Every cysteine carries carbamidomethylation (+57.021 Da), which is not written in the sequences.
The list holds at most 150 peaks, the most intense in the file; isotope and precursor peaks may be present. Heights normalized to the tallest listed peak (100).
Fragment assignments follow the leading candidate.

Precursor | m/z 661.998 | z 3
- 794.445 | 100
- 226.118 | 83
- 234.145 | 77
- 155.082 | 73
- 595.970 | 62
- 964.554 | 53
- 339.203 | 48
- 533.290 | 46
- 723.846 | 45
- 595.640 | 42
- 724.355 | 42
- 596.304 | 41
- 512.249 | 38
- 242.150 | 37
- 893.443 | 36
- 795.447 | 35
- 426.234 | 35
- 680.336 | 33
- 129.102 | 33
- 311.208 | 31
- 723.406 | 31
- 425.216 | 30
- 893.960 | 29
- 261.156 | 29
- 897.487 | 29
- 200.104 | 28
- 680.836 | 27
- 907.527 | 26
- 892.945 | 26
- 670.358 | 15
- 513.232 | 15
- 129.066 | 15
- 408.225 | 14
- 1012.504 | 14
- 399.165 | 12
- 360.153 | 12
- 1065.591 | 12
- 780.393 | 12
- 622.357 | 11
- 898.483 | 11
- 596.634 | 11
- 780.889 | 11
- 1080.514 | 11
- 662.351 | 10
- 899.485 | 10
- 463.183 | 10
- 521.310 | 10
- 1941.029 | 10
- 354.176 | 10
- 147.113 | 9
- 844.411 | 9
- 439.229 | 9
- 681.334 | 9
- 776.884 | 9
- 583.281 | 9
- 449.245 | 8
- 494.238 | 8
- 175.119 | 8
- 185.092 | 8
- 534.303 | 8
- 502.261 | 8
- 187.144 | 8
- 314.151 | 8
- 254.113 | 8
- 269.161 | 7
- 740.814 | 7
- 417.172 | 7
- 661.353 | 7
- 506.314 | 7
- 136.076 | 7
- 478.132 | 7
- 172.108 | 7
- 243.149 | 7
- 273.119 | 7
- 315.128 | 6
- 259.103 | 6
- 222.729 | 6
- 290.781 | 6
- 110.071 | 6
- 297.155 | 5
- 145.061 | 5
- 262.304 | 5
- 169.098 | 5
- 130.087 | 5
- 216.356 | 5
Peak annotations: 147.11: y1, 234.15: y2, 533.29: y5, 670.36: y6, 897.49: y9, 449.25: y9^2, 1012.50: y10, 680.34: y13^2, 723.85: y14^2, 780.39: y15^2, 844.41: y17^2, 892.95: y18^2, 129.07: b2, 200.10: b3, 297.16: b4, 354.18: b5, 425.22: b6, 129.10: y1-H2O, 130.09: y1-NH3, 172.11: a3, 269.16: a4, 226.12: GAP internal, 242.15: GAL internal, 339.20: PGAL internal, 426.23: PGALS internal, 463.18: PSYD internal, 110.07: Imm-H, 136.08: Imm-Y, 680.84: y13^2 M+1, 681.33: y13^2 M+2, 780.89: y15^2 M+1, 893.44: y18^2 M+1, 898.48: y9 M+1, 899.49: y9 M+2
Assignment: AGAPGALSPSYDGGLHGLQ(deam)SK (confidence 0.99)
PTMs: deamidation on Q19
Monoisotopic mass: 1982.9698 Da
Share of listed intensity explained: 46%
Cleavages seen: 13 of 20
Organism: Homo sapiens
Precursor neutral mass: 1982.972 Da

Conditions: Species of origin: Homo sapiens. Proteolysis was carried out with trypsin. Spectra were acquired by HCD fragmentation.